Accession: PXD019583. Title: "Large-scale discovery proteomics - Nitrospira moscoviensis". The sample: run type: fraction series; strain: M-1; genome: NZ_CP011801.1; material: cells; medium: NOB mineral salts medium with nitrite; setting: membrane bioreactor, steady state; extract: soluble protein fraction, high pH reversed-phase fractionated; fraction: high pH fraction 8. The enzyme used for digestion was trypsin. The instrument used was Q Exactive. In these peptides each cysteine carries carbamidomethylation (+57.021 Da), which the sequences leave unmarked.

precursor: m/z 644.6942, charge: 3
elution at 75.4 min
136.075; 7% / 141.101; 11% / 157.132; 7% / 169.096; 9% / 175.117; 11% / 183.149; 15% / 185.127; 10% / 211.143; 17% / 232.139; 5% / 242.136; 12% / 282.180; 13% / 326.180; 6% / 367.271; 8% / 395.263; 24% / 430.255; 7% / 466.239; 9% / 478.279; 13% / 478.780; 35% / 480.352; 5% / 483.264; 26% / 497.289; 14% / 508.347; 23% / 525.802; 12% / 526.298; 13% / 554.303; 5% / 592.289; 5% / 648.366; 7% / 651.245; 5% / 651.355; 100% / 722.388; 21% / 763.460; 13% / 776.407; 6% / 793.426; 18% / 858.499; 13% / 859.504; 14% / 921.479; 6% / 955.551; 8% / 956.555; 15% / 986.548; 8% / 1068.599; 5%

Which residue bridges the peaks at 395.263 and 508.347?
They sit 113.084 apart, and that matches leucine or isoleucine (L/I) (residue mass 113.084).

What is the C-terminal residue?
Arginine, symbol R.

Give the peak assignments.
y_1 at 175.117; y_5 at 483.264; y_5 2+ at 242.136; y_6 at 554.303; y_7 at 651.355; y_7 2+ at 326.180; y_8 at 722.388; y_9 at 793.426; y_11 at 921.479; b_2 at 211.143; b_4 at 395.263; b_5 at 508.347; b_8 at 763.460; b_11 at 1068.599; y_5-NH3 at 466.239; y_9-NH3 at 776.407; a_2 at 183.149; a_4 at 367.271; a_5 at 480.352; internal-AP-CO at 141.101; internal-AP at 169.096; internal-PIA at 282.180

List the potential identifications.
IPIAIPGTFTGAAAPAPGGPR [secure, 99%]
Likely interfering peptide: IAFPPLTLTSAR (2+), giving b_2 at 185.127; b_5 at 526.298; y_6 at 648.366; y_8 at 858.499; y_9 at 955.551